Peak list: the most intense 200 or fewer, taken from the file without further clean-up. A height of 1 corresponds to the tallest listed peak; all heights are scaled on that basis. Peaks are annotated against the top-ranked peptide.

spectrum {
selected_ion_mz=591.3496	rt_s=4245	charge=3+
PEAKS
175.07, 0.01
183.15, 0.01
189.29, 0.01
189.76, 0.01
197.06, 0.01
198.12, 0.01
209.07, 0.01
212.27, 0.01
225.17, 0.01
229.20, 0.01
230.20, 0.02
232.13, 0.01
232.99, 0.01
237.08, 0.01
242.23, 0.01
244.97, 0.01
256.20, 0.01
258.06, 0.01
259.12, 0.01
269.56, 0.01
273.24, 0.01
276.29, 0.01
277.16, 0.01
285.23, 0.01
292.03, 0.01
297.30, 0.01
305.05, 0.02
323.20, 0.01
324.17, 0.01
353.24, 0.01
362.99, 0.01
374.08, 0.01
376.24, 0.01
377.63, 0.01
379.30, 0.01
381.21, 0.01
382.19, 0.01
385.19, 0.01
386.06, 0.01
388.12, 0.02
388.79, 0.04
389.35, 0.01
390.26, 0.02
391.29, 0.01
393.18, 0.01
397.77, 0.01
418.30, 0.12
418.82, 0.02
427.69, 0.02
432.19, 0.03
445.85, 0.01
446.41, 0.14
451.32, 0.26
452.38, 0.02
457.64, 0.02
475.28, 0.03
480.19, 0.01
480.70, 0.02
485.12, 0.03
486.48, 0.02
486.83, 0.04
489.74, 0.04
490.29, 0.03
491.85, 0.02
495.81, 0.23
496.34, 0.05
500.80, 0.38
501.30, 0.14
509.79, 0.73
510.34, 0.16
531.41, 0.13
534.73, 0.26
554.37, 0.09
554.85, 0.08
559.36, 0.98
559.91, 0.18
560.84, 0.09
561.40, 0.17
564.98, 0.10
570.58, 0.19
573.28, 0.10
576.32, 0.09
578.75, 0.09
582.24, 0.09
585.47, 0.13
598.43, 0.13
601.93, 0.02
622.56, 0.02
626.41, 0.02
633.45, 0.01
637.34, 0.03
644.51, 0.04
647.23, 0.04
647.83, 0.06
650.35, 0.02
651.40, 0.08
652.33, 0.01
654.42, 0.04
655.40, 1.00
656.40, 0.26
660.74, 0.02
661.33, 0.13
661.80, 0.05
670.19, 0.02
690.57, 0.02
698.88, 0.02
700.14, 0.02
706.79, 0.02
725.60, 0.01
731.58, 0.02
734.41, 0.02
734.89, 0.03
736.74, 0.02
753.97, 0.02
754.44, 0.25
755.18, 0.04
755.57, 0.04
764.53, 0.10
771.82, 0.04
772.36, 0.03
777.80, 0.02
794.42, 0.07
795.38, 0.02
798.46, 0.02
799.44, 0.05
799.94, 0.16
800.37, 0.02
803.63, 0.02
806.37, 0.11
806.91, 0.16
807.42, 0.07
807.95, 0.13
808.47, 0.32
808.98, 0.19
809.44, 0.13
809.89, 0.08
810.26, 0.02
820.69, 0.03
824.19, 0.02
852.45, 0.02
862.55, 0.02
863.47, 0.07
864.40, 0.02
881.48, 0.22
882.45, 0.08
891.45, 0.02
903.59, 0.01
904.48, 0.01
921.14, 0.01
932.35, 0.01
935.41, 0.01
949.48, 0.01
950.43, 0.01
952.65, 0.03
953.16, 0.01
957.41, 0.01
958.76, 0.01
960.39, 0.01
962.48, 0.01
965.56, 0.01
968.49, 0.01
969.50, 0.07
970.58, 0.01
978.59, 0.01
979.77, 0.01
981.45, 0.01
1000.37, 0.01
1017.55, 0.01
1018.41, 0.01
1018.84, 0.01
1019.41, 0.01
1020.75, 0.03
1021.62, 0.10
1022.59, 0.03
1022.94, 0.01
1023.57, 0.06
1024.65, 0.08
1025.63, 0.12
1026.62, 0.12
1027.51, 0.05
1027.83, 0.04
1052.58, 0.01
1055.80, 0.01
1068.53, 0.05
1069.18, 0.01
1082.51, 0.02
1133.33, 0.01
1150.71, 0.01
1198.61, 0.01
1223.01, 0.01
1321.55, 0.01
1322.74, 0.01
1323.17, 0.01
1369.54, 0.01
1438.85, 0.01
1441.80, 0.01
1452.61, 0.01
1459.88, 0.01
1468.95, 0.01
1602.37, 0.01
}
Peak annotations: [(655.40, "y3"), (559.36, "b8(2+)"), (509.79, "b7(2+)"), (500.80, "b7-H2O(2+)"), (451.32, "y1"), (656.40, "y3 13C"), (754.44, "y4"), (881.48, "b6"), (446.41, "y5(2+)"), (598.43, "y2"), (661.33, "b10(2+)"), (585.47, "precursor-H2O(3+)"), (418.30, "b1"), (576.32, "y8(2+)"), (578.75, "b9-H2O(2+)"), (882.45, "b6 13C"), (863.47, "b6-H2O"), (794.42, "b5"), (388.79, "b5-H2O(2+)"), (489.74, "y6(2+)"), (637.34, "y3-H2O"), (475.28, "b2"), (795.38, "b5 13C"), (891.45, "y5"), (452.38, "y1 13C"), (864.40, "b6-H2O 13C")]
Likeliest peptide: [TMTpro]-LGFTASHVGFK[TMTpro] (0.99)
Error: -0.5 ppm
Explained intensity: 47%
Backbone bonds with an ion: 9 of 10
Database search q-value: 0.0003
Protein: Transcriptional regulator (KY5_4028, A0A291QC15)
Position in protein: 137-147
Species: Streptomyces formicae
Precursor neutral mass: 1771.027 Da
Residues the ladder does not order: T4-A5

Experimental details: Taxon: Streptomyces formicae. Experimental condition: material: whole-cell biomass; medium: SFM agar; time: 5 days growth. Protease used: trypsin. Data were collected with CID fragmentation on Orbitrap Eclipse. Low-resolution MS/MS; allow 0.5 m/z on fragment masses.